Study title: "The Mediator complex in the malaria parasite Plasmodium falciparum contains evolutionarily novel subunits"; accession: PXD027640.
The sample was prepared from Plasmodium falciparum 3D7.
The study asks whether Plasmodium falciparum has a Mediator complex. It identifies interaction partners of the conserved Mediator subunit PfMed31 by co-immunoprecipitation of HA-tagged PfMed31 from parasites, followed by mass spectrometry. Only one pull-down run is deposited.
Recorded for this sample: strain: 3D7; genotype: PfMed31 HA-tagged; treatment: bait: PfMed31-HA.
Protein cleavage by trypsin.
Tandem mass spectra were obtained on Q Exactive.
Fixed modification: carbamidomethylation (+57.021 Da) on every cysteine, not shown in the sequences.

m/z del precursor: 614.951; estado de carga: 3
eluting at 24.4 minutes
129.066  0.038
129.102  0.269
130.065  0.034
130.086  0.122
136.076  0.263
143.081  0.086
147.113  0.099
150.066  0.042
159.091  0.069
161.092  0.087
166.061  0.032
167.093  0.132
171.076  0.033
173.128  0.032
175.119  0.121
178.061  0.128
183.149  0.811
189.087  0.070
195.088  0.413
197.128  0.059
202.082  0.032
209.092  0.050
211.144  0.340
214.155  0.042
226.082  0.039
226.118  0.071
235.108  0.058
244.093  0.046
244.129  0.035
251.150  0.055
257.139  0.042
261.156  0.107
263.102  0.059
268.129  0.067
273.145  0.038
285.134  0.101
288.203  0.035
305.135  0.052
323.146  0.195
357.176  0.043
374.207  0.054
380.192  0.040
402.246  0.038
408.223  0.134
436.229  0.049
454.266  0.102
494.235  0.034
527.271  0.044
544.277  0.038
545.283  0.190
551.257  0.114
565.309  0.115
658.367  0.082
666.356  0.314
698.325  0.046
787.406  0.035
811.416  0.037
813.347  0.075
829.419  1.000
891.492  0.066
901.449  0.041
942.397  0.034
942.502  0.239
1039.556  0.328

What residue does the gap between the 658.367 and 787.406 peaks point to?
That is a gap of 129.039, so it matches glutamate (E) (residue mass 129.043).

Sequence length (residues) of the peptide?
15 amino acid residues.

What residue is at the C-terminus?
K, lysine.

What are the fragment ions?
y1 +K = 147.113, y2 +N = 261.156, y3 +F = 408.223, y4 +H = 545.283, y4++ = 273.145, y5 +I = 658.367, y6 +E = 787.406, y7 +N = 901.449, b2 +GH = 195.088, b3 +Q = 323.146, b4 +L = 436.229, b5 +D = 551.257, b6 +F = 698.325, b7 +D = 813.347, b8 +E = 942.397, y1-H2O = 129.102, y1-NH3 = 130.086, y2-NH3 = 244.129, y4-H2O = 527.271, b3-H2O = 305.135, a2 = 167.093, internal QLD = 357.176, internal EIH = 380.192, internal HQLD = 494.235

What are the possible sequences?
GHQLDFDENEIHFNK
Confidence: 99%
Probable co-eluting peptide: STPIYTYNLR/2 at m/z 614.32, with y1 = 175.119, b2 = 189.087, y2 = 288.203, y3 = 402.246, y4 = 565.309, y5 = 666.356, y6 = 829.419, y7 = 942.502, y8 = 1039.556